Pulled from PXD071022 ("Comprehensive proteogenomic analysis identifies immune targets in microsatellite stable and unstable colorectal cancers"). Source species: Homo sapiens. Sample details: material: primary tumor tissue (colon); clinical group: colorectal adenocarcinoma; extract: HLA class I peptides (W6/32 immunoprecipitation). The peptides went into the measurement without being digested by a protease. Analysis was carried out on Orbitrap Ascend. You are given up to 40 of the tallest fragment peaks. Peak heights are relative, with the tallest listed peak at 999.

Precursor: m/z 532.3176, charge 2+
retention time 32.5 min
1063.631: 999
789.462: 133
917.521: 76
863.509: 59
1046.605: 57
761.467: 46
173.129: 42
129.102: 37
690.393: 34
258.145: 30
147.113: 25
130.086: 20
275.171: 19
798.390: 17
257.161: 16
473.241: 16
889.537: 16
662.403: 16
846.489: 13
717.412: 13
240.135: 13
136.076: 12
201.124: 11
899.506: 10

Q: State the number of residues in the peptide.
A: The peptide is 9 residues long.

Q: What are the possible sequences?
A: TVYRGLVQK
Estimated confidence: near certain
Next best: none

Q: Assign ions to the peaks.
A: y1-H2O = 129.10 | y1-NH3 = 130.09 | imm(Y) = 136.08 | y1 = 147.11 | a2 = 173.13 | b2 = 201.12 | y2-H2O = 257.16 | y2-NH3 = 258.15 | y2 = 275.17 | a6 = 662.40 | b6 = 690.39 | a7 = 761.47 | b7 = 789.46 | y7-NH3 = 846.49 | y7 = 863.51 | b8-H2O = 899.51 | b8 = 917.52 | precursor = 1063.63

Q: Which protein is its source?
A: Surfeit locus protein 2 (SURF2, Q15527), residues 218 to 226.